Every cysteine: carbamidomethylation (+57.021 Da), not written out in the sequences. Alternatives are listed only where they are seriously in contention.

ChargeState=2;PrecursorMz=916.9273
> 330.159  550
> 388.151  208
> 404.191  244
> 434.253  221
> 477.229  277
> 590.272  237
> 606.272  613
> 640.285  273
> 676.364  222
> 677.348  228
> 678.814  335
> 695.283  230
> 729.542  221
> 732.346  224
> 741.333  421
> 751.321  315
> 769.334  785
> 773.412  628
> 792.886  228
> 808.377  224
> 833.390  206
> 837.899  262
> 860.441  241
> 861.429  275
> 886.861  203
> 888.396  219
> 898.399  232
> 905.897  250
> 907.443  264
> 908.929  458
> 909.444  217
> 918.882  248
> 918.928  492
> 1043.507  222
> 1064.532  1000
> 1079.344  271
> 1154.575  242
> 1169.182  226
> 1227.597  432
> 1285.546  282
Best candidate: SLEFEYFGSPQNSLSK
Match confidence: good
Modifications: none
Chemical formula: C83H121N19O28
Precursor error: -12.4 ppm
Share of listed intensity explained: 49%
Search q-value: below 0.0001
Measured neutral mass: 1831.840 Da
Cleavage: one end was not made by the enzyme
Order taken from the database: S1-E3, F7-G8, S13-K16
Annotated peaks:
y4 434.253
y6 +QN 676.364
y7 +P 773.412
y8 +S 860.441
y10 +FG 1064.532
y11 +Y 1227.597
y12(2+) +E 678.814
b3 +SLE 330.159
b4 +F 477.229
b5 +E 606.272
b6 +Y 769.334
b11 1285.546
y14-17(2+) 808.377
b6-18 751.321
b7-18 898.399

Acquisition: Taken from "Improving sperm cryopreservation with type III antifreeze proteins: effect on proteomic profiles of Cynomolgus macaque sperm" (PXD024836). Experimental condition: organism: Macaca fascicularis; material: sperm. Protease for the digest: trypsin. Run on timsTOF Pro.